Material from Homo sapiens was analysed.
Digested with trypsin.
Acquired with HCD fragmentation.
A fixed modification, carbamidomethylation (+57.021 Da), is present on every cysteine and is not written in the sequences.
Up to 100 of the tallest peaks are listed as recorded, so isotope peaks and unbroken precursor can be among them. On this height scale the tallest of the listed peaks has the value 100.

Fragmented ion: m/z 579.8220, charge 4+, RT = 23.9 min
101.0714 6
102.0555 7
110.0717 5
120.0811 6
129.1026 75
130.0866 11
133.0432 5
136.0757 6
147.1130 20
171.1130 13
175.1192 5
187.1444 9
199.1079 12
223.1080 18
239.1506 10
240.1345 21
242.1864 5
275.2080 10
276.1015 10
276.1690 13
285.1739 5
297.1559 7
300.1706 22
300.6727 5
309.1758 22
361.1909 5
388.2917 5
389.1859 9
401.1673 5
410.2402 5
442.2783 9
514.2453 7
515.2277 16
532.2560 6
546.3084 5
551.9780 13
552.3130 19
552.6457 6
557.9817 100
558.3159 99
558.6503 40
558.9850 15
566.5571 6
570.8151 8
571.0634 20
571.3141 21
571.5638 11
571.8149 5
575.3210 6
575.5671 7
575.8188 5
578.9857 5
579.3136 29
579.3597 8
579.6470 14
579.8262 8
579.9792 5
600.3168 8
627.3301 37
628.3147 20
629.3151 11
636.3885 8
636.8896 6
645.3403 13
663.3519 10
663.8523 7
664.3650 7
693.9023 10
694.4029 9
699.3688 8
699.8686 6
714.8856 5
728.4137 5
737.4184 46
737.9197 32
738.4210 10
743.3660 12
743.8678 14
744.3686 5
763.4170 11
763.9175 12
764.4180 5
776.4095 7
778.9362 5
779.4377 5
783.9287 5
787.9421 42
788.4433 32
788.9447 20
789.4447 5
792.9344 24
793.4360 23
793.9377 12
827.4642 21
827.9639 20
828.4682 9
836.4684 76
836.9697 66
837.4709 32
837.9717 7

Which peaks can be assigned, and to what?
147.1130 (y1 +K); 275.2080 (y2 +K); 388.2917 (y3 +L); 636.3885 (y10++); 693.9023 (y11++ +D); 737.4184 (y12++ +S); 787.9421 (y13++ +T); 836.4684 (y14++ +P); 557.9817 (y14+++); 532.2560 (b5); 645.3403 (b6 +L); 129.1026 (y1-H2O); 130.0866 (y1-NH3); 728.4137 (y12-H2O++); 778.9362 (y13-H2O++); 827.4642 (y14-H2O++); 239.1506 (b2-H2O); 240.1345 (b2-NH3); 120.0811 (b2-H2O++); 514.2453 (b5-H2O); 515.2277 (b5-NH3); 627.3301 (b6-H2O); 628.3147 (b6-NH3); 101.0714 (a1); 575.3210 (prec-H2O++++); 575.5671 (prec-NH3++++); 171.1130 (internal GL); 199.1079 (internal PT); 242.1864 (internal LK); 276.1015 (internal SMG); 389.1859 (internal SMGL); 401.1673 (internal PTSD); 102.0555 (E immonium); 558.3159 (y14+++ iso1); 558.6503 (y14+++ iso2); 558.9850 (y14+++ iso3); 575.8188 (prec-NH3++++ iso1); 629.3151 (b6-NH3 iso1); 636.8896 (y10++ iso1); 694.4029 (y11++ iso1); 737.9197 (y12++ iso1); 738.4210 (y12++ iso2); 779.4377 (y13-H2O++ iso1); 788.4433 (y13++ iso1); 788.9447 (y13++ iso2); 789.4447 (y13++ iso3); 827.9639 (y14-H2O++ iso1); 828.4682 (y14-H2O++ iso2); 836.9697 (y14++ iso1); 837.4709 (y14++ iso2); 837.9717 (y14++ iso3)

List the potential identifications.
QKSMGLPTSDEQKKQEILKK
Confidence: 0.99

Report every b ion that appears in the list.
b5 and b6.

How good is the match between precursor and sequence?
Compared with the calculated m/z (579.8202), the error amounts to +3.0 ppm.